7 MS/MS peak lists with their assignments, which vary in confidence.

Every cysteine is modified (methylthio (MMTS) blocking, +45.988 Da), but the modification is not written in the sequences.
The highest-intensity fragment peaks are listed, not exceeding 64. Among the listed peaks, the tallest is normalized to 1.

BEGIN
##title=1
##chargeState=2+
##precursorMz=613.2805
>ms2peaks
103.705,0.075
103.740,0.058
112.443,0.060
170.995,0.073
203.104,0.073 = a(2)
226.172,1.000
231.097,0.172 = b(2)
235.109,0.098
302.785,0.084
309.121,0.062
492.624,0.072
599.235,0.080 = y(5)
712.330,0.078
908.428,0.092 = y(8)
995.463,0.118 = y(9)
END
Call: TESPVLTSSCR
P(correct): 90%
Next best: n/a
Molecular formula: C48H84N14O19S2 | Theoretical neutral mass: 1224.5479 Da

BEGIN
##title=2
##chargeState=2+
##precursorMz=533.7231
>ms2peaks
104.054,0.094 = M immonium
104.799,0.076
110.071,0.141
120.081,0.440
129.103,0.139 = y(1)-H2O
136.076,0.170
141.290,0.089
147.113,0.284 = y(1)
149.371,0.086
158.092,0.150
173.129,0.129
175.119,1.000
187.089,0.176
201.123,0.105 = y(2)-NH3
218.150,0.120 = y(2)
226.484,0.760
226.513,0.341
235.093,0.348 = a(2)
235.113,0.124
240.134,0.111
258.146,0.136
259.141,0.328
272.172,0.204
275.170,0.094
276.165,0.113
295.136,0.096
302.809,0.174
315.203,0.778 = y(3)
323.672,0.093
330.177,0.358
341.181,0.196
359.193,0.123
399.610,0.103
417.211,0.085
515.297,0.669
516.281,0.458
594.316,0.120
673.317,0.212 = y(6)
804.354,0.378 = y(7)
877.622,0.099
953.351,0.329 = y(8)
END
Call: ICMNEDPAK
P(correct): 99%
Next best: n/a
Molecular formula: C42H71N11O15S3 | Theoretical neutral mass: 1065.4293 Da

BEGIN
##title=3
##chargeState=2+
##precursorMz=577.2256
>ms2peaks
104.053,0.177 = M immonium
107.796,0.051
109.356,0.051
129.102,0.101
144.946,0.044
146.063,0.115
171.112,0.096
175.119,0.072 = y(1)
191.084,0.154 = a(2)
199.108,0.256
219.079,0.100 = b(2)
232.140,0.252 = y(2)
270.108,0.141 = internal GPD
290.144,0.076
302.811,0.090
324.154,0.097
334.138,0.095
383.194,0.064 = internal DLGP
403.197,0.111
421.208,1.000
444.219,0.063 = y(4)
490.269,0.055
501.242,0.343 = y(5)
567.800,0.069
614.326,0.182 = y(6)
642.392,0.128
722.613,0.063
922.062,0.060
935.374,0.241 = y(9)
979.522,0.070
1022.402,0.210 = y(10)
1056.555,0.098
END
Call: MSGCDLGPDGR
P(correct): 99%
Next best: n/a
Molecular formula: C43H72N14O17S3 | Theoretical neutral mass: 1152.4362 Da

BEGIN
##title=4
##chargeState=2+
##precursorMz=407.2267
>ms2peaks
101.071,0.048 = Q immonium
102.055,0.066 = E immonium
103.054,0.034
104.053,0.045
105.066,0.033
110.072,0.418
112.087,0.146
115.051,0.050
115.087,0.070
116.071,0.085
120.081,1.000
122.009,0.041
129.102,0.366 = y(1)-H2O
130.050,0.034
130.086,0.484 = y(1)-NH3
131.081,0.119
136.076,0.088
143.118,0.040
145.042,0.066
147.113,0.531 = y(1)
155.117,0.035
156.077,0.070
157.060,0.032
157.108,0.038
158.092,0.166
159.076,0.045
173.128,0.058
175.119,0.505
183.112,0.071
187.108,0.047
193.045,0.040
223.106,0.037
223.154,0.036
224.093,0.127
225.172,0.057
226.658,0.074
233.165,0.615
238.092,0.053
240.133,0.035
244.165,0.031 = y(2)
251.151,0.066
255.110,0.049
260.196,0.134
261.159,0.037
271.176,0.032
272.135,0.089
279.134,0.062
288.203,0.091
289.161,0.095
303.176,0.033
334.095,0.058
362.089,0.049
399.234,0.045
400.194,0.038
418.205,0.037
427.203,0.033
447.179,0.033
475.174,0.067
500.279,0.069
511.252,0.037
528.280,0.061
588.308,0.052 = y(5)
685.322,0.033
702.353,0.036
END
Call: KPEQSPK
P(correct): 50%
Next best: anything else (prob. 50%)

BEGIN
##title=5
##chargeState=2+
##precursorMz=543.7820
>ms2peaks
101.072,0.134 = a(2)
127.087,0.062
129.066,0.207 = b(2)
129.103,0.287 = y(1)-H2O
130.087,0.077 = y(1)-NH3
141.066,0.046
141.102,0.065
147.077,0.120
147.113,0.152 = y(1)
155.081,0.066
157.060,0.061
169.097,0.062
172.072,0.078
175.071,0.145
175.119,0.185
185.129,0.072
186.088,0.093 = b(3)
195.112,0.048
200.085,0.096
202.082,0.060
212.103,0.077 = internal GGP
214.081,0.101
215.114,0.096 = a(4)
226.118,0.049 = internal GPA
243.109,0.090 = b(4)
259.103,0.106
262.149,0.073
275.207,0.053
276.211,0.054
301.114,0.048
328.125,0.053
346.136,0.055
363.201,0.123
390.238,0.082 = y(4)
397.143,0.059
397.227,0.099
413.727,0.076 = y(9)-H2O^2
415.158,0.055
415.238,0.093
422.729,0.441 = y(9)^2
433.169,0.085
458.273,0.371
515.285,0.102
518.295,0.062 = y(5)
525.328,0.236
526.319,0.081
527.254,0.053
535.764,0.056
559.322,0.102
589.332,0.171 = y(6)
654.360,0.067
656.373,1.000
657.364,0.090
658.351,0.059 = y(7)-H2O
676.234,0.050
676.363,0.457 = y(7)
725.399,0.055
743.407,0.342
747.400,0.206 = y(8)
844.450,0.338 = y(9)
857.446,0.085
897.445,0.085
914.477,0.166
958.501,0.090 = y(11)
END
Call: GAGGPASAQGSVK
P(correct): 99%
Next best: n/a
Molecular formula: C44H75N15O17 | Theoretical neutral mass: 1085.5465 Da

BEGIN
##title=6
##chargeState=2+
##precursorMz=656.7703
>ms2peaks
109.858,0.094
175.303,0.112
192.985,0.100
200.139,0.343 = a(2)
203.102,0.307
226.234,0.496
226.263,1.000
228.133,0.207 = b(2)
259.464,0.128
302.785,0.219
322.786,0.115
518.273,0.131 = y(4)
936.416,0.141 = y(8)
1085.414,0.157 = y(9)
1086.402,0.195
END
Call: NLCSDDTPM[+15.9949]VR
P(correct): 90%
Next best: n/a
Molecular formula: C50H85N15O20S3 | Theoretical neutral mass: 1311.5257 Da

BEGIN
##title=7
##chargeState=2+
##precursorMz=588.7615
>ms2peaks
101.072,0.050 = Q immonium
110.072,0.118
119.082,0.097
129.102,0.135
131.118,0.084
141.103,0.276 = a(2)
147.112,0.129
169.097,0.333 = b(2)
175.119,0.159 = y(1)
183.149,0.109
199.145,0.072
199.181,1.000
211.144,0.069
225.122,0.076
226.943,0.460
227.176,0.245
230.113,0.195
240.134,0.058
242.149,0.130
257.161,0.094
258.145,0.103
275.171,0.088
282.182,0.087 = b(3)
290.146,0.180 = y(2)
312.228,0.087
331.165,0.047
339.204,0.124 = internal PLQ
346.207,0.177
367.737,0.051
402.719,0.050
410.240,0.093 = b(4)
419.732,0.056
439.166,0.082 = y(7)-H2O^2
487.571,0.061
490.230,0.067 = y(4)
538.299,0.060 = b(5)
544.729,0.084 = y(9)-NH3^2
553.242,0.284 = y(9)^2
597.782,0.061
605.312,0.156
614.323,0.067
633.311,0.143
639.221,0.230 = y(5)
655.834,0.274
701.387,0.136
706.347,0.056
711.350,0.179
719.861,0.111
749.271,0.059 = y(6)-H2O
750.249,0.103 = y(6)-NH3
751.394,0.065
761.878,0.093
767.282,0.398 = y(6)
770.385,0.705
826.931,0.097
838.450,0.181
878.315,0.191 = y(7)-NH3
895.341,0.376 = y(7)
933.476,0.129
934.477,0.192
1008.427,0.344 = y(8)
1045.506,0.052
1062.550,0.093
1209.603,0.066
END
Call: APLQQCAEDR
P(correct): 99%
Next best: n/a
Molecular formula: C46H77N15O17S2 | Theoretical neutral mass: 1175.5063 Da

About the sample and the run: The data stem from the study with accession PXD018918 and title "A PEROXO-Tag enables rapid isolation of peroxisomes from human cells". The sample was sourced from Homo sapiens. Sample conditions: strain: HEK293T; material: whole-cell lysate; extract: none (whole-cell digest); pool: Control-PEROXO and HA-PEROXO cells combined, high pH fractionated. Digested with trypsin. Instrument of acquisition: Q Exactive HF-X.